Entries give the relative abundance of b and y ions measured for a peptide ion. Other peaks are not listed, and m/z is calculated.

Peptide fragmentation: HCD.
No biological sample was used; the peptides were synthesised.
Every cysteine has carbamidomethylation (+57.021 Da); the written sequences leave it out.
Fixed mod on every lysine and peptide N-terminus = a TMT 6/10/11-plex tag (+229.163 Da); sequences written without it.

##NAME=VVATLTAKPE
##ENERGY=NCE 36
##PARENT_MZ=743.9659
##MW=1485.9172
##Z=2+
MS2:
peak 245.113 13.0 y2+
peak 329.239 90.0 b1+
peak 428.307 53.0 b2+
peak 499.344 38.0 b3+
peak 600.392 33.0 b4+
peak 602.371 21.0 y3+
peak 621.913 100.0 b8++
peak 670.439 3.0 b9++
peak 673.408 17.0 y4+
peak 713.476 24.0 b5+
peak 774.456 20.0 y5+
peak 814.524 23.0 b6+
peak 885.561 14.0 b7+
peak 887.540 16.0 y6+
peak 988.588 13.0 y7+
peak 1059.625 17.0 y8+
peak 1158.693 14.0 y9+

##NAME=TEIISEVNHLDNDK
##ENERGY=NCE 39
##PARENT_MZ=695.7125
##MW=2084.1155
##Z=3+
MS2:
peak 331.218 7.0 b1+
peak 376.276 52.0 y1+
peak 460.260 28.0 b2+
peak 485.761 21.0 y6++
peak 491.303 12.0 y2+
peak 542.783 4.0 y7++
peak 573.345 49.0 b3+
peak 605.346 49.0 y3+
peak 626.840 22.0 b9++
peak 683.382 4.0 b10++
peak 686.429 42.0 b4+
peak 700.354 4.0 y10++
peak 720.373 100.0 y4+
peak 740.896 9.0 b11++
peak 756.896 3.0 y11++
peak 773.461 25.0 b5+
peak 833.457 53.0 y5+
peak 855.431 4.0 b13++
peak 902.503 54.0 b6+
peak 970.516 9.0 y6+
peak 1001.572 29.0 b7+
peak 1084.558 6.0 y7+
peak 1115.615 53.0 b8+

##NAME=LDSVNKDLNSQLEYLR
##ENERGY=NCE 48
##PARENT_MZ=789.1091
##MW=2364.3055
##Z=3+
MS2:
peak 175.119 100.0 y1+
peak 288.203 14.0 y2+
peak 343.254 36.0 b1+
peak 451.266 34.0 y3+
peak 458.281 87.0 b2+
peak 545.313 39.0 b3+
peak 558.345 6.0 b6++
peak 580.309 7.0 y4+
peak 615.858 45.0 b7++
peak 644.382 13.0 b4+
peak 672.400 8.0 b8++
peak 693.393 7.0 y5+
peak 729.422 9.0 b9++
peak 758.425 13.0 b5+
peak 772.938 6.0 b10++
peak 804.451 2.0 y11++
peak 821.452 3.0 y6+
peak 836.967 5.0 b11++
peak 908.484 6.0 y7+
peak 1022.527 4.0 y8+
peak 1135.611 16.0 y9+
peak 1250.638 3.0 y10+

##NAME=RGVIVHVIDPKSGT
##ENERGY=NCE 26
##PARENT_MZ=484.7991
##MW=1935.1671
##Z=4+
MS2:
peak 120.066 5.0 y1+
peak 177.087 1.0 y2+
peak 264.119 1.0 y3+
peak 297.862 13.0 b6+++
peak 330.885 18.0 b7+++
peak 359.718 26.0 y5++
peak 368.580 15.0 b8+++
peak 377.760 3.0 b5++
peak 386.271 3.0 b1+
peak 406.922 100.0 b9+++
peak 417.232 6.0 y6++
peak 439.273 2.0 b10+++
peak 446.290 100.0 b6++
peak 473.774 4.0 y7++
peak 495.824 61.0 b7++
peak 523.308 1.0 y8++
peak 552.366 10.0 b8++
peak 558.359 19.0 b11+++
peak 587.370 6.0 b12+++
peak 606.377 9.0 b13+++
peak 609.880 36.0 b9++
peak 621.377 3.0 y4+
peak 718.430 34.0 y5+
peak 754.514 2.0 b5+
peak 833.457 18.0 y6+
peak 946.541 2.0 y7+

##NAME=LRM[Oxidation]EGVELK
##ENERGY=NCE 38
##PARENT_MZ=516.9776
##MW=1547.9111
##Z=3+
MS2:
peak 245.184 6.2 y2++
peak 250.181 31.2 b2++
peak 323.699 3.1 b3++
peak 343.254 10.4 b1+
peak 376.276 100.0 y1+
peak 388.220 8.3 b4++
peak 416.731 4.2 b5++
peak 452.271 6.2 y6++
peak 466.265 3.1 b6++
peak 489.360 80.2 y2+
peak 499.355 3.1 b2+
peak 530.787 7.3 b7++
peak 587.329 2.1 b8++
peak 618.402 47.9 y3+
peak 646.391 1.0 b3+
peak 717.471 6.2 y4+
peak 774.492 13.5 y5+
peak 903.535 5.2 y6+
peak 1060.566 1.0 b7+

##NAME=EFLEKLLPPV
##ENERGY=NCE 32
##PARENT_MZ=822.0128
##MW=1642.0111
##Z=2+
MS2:
peak 215.139 11.0 y2+
peak 312.192 55.0 y3+
peak 359.213 3.0 b1+
peak 506.281 1.0 b2+
peak 553.337 8.0 b5++
peak 609.879 34.0 b6++
peak 619.365 2.0 b3+
peak 666.421 100.0 b7++
peak 714.947 8.0 b8++
peak 748.408 3.0 b4+
peak 1105.666 4.0 b5+
peak 1218.750 9.0 b6+
peak 1331.834 24.0 b7+

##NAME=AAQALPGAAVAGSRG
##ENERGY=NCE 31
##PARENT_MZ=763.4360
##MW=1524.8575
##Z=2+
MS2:
peak 301.207 38.0 b1+
peak 372.244 30.0 b2+
peak 376.194 4.0 y4+
peak 447.231 5.0 y5+
peak 500.303 37.0 b3+
peak 546.299 3.0 y6+
peak 571.340 54.0 b4+
peak 617.337 3.0 y7+
peak 684.424 93.0 b5+
peak 688.374 3.0 y8+
peak 725.920 16.0 b14++
peak 745.395 10.0 y9+
peak 781.477 2.0 b6+
peak 838.498 4.0 b7+
peak 842.448 100.0 y10+
peak 909.536 4.0 b8+
peak 955.532 21.0 y11+
peak 980.573 8.0 b9+
peak 1026.569 20.0 y12+
peak 1079.641 8.0 b10+
peak 1150.678 4.0 b11+
peak 1154.628 18.0 y13+
peak 1207.700 2.0 b12+
peak 1225.665 20.0 y14+

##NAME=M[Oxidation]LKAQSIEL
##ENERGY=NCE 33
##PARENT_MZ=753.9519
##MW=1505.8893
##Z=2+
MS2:
peak 132.102 1.0 y1+
peak 261.145 4.0 y2+
peak 374.229 1.0 y3+
peak 377.206 15.0 b1+
peak 459.796 12.0 b4++
peak 461.261 1.0 y4+
peak 490.290 5.0 b2+
peak 523.825 38.0 b5++
peak 567.341 69.0 b6++
peak 589.319 1.0 y5+
peak 623.883 70.0 b7++
peak 688.405 100.0 b8++
peak 847.548 2.0 b3+
peak 918.585 2.0 b4+
peak 1017.614 5.0 y7+
peak 1046.643 1.0 b5+
peak 1130.698 7.0 y8+
peak 1133.675 1.0 b6+
peak 1246.759 1.0 b7+

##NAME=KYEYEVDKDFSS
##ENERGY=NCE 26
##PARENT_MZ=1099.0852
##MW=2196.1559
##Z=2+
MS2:
peak 587.428 28.0 b1+
peak 750.491 7.0 b2+
peak 812.435 65.0 y5+
peak 872.000 13.0 b8++
peak 879.534 16.0 b3+
peak 927.462 9.0 y6+
peak 929.514 100.0 b9++
peak 1003.048 22.0 b10++
peak 1026.531 10.0 y7+
peak 1042.597 6.0 b4+
peak 1046.564 24.0 b11++
peak 1155.573 4.0 y8+
peak 1171.640 9.0 b5+
peak 1270.708 3.0 b6+
peak 1318.636 10.0 y9+
peak 1385.735 40.0 b7+
peak 1447.679 4.0 y10+
peak 1610.742 5.0 y11+

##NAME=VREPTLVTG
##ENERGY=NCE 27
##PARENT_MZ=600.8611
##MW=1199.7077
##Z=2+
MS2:
peak 177.087 25.0 y2+
peak 276.155 4.0 y3+
peak 389.239 2.0 y4+
peak 406.745 3.0 b5++
peak 463.287 19.0 b6++
peak 485.340 2.0 b2+
peak 512.821 100.0 b7++
peak 563.345 74.0 b8++
peak 587.340 5.0 y6+
peak 614.382 7.0 b3+
peak 812.483 2.0 b5+
peak 925.567 8.0 b6+
peak 1024.635 15.0 b7+